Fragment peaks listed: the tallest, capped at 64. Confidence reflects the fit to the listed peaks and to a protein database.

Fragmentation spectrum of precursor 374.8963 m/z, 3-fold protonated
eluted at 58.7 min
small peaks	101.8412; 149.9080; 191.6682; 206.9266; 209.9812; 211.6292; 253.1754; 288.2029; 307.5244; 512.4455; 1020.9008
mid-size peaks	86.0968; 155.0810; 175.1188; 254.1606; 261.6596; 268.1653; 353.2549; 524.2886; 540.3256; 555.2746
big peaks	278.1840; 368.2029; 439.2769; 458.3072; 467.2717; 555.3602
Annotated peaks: 175.1188 [y1], 288.2029 [y2], 458.3072 [y4], 555.3602 [y5], 278.1840 [y5(2+)], 254.1606 [b2], 368.2029 [b3], 467.2717 [b4], 439.2769 [a4], 155.0810 [int PG], 268.1653 [int PGL], 86.0968 [immonium L/I]
Top candidate: RPNVTPGLIR
ID confidence: 99%
Precursor mass error: +0.1 ppm
Intensity explained: 81%
Bond coverage: 7 of 9
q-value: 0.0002
Neutral mass: 1121.667 Da
Residues the ladder does not order: R1-P2, G7-L8

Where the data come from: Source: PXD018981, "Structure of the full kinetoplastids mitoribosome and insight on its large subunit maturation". Organisms in this study: Leishmania tarentolae and Trypanosoma cruzi cruzi. Enzyme: trypsin. For these measurements the instrument was Q Exactive.